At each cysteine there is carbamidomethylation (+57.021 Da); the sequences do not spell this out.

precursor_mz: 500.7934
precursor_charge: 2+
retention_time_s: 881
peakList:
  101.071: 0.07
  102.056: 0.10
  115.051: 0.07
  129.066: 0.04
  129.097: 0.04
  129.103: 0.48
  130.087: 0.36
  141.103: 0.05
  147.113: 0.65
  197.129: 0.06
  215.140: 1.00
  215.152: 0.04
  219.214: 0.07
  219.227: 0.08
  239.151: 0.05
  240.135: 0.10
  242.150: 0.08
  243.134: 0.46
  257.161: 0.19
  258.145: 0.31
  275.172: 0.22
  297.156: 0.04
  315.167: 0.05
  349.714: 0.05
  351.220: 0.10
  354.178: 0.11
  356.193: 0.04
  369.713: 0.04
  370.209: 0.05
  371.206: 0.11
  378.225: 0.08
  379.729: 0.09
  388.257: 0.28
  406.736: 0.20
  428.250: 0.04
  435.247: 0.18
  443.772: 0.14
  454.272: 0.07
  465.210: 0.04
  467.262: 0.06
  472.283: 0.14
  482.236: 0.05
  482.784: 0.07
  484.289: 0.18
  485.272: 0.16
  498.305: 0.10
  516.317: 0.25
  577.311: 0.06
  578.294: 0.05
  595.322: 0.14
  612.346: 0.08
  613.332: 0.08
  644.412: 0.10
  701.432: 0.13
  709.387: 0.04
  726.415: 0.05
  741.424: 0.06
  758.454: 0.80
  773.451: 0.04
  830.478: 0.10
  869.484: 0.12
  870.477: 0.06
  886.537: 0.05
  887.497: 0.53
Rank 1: LEK[GG]QLQK [0.60]; IEK[GG]QLQK [0.40]
Assignments (best match): 101.07 immonium Q; 102.06 immonium E; 129.10 y1-H2O; 130.09 y1-NH3; 147.11 y1; 215.14 a2; 242.15 int. QL; 243.13 b2; 257.16 y2-H2O; 258.15 y2-NH3; 275.17 y2; 370.21 int. QLQ; 371.21 int. K[GG]Q; 379.73 y5++; 388.26 y3; 435.25 y6-H2O++; 467.26 b3-H2O; 484.29 int. K[GG]QL; 485.27 b3; 498.31 y4-H2O; 516.32 y4; 595.32 b4-H2O; 612.35 int. K[GG]QLQ; 613.33 b4; 709.39 b5-NH3; 726.42 b5; 741.42 y5-NH3; 758.45 y5; 869.48 y6-H2O; 870.48 y6-NH3; 887.50 y6

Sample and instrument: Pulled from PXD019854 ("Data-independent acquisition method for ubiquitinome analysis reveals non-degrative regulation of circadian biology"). Sample species: Homo sapiens. Conditions of this sample: strain: U2OS; material: cells; treatment: MG132 (proteasome inhibitor); dose: 10 µM; time: 4 h; medium: DMEM with 10% fetal bovine serum; extract: diGly (K-ε-GG) antibody enrichment; fraction: pool P2. Enzyme used for proteolysis: trypsin. Tandem mass spectra were obtained on Q Exactive by means of HCD fragmentation.